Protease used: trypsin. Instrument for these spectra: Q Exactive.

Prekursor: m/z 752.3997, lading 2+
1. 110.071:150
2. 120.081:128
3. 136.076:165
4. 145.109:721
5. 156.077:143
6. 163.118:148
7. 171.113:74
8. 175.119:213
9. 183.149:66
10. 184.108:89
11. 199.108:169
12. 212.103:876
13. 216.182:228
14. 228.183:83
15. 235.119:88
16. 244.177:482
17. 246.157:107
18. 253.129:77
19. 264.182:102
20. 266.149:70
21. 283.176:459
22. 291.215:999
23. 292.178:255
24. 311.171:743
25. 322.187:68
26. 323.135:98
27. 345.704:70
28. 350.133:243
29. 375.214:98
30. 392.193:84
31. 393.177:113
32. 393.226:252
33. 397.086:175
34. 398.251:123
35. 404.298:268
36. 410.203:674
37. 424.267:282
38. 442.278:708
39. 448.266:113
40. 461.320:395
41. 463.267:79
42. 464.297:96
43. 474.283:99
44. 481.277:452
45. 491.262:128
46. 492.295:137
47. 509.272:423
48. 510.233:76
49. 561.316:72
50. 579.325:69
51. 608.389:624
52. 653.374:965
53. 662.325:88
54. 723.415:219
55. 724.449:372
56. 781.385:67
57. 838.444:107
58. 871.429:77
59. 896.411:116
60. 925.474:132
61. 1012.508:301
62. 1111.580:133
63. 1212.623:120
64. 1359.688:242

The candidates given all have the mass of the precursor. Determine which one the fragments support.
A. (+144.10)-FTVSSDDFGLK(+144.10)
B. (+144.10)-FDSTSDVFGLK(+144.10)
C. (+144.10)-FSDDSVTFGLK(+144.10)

Candidate A. For the b and y ions, the match counts are 16 for A, 7 for B and 8 for C.

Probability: 0.99
Explained peaks: 291.215 is y1, 404.298 is y2, 461.320 is y3, 608.389 is y4, 723.415 is y5, 838.444 is y6, 925.474 is y7, 1012.508 is y8, 1111.580 is y9, 1212.623 is y10, 292.178 is b1, 393.226 is b2, 492.295 is b3, 579.325 is b4, 781.385 is b6, 896.411 is b7, 375.214 is b2-H2O, 474.283 is b3-H2O, 561.316 is b4-H2O, 264.182 is a1, 464.297 is a3, 120.081 is imm(F), 145.109 is intact tag